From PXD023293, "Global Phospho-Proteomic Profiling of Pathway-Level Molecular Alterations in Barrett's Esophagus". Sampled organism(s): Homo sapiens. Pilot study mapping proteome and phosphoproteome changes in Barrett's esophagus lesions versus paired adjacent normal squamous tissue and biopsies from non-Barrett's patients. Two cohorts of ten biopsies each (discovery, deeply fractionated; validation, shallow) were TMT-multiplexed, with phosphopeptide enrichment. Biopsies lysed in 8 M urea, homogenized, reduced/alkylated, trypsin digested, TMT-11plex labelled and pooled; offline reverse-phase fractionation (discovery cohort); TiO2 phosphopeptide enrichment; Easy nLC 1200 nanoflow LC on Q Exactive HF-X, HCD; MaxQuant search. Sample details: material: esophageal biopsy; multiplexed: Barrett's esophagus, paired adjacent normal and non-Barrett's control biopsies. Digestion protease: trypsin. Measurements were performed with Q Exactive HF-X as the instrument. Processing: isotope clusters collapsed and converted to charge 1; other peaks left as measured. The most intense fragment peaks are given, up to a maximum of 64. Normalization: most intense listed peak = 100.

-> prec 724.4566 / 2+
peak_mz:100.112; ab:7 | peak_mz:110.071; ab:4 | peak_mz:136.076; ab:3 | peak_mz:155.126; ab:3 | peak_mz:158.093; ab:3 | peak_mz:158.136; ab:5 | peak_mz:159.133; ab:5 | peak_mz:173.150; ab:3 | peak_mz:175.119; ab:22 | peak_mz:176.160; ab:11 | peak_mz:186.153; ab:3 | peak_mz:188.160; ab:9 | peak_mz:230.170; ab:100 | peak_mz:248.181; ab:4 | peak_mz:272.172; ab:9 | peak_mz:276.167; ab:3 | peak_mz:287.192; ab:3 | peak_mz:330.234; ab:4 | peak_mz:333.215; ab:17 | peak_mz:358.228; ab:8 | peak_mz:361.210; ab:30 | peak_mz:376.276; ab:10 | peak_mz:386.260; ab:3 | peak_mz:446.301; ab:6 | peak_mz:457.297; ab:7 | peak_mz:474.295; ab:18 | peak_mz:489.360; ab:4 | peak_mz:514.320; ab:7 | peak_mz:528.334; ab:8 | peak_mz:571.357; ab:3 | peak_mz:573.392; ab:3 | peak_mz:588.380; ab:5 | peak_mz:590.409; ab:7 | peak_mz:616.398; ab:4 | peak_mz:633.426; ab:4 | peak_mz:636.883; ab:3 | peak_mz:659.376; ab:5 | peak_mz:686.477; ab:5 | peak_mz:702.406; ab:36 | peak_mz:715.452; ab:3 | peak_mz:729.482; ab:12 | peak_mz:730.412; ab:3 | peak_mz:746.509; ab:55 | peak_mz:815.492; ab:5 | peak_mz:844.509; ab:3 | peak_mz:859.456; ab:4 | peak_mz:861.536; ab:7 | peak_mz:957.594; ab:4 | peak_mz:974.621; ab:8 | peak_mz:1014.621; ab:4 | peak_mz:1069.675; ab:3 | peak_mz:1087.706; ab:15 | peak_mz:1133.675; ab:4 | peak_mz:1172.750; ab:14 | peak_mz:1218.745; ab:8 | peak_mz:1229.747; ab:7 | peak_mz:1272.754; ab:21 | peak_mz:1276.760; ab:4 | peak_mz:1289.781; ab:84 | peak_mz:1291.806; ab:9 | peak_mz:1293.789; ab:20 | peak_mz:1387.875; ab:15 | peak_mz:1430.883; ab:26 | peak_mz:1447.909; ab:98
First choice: [+229.1629]-MLLDIK[+229.1629]TR
Match confidence: 99%
Mods: a TMT 6/10/11-plex tag on the N-terminus and a TMT 6/10/11-plex tag on K6 | Elemental formula: C59[13C]8H120N14[15N]2O16S | Theoretical neutral mass: 1446.8998 Da | Precursor mass error: -0.8 ppm | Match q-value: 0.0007 | Residues the ladder does not order: none
Explained peaks: y1-NH3 = 158.093; y1 = 175.119; whole tag = 230.170; y2 = 276.167; a1 = 333.215; b1 = 361.210; a2 = 446.301; b2 = 474.295; y3-NH3 = 616.398; y3 = 633.426; b4 = 702.406; p-H2O 2+ = 715.452; y4-NH3 = 729.482; y4 = 746.509; b5 = 815.492; y5-NH3 = 844.509; y5 = 861.536; y6-NH3 = 957.594; y6 = 974.621; y7 = 1087.706; b6 = 1172.750; p = 1447.909